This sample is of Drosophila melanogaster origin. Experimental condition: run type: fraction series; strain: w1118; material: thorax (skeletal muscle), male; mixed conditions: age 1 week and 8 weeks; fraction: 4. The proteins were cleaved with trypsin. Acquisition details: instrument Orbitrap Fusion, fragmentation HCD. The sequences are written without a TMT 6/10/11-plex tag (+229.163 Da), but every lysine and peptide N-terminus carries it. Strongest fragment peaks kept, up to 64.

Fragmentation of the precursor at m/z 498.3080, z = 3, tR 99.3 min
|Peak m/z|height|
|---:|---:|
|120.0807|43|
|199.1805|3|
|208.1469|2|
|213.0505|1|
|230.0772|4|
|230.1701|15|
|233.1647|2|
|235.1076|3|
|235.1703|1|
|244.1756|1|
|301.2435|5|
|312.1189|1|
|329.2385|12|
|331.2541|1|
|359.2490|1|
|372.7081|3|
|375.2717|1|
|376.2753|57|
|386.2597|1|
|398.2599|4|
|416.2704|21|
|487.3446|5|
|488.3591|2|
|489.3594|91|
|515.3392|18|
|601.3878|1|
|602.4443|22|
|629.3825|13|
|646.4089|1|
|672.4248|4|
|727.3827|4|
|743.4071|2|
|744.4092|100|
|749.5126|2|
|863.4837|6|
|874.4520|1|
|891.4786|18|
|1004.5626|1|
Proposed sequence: VSVNDFIIK (prob. 0.99)
Theoretical neutral mass: 1491.9067 Da
Bonds covered: 8 of 8
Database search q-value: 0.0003
Observed mass: 1491.902 Da
Stretches of unproven order: none
What each peak is: y1 +K 376.2753, y2 +I 489.3594, y3 +I 602.4443, y4 +F 749.5126, b1 +V 329.2385, b2 +S 416.2704, b3 +V 515.3392, b4 +N 629.3825, b5 +D 744.4092, b6 +F 891.4786, b7 +I 1004.5626, y1-NH3 359.2490, b2-H2O 398.2599, b5-NH3 727.3827, b6-NH3 874.4520, a1 301.2435, a3 487.3446, a4 601.3878, a6 863.4837, int(ND) 230.0772, imm F 120.0807, whole tag 230.1701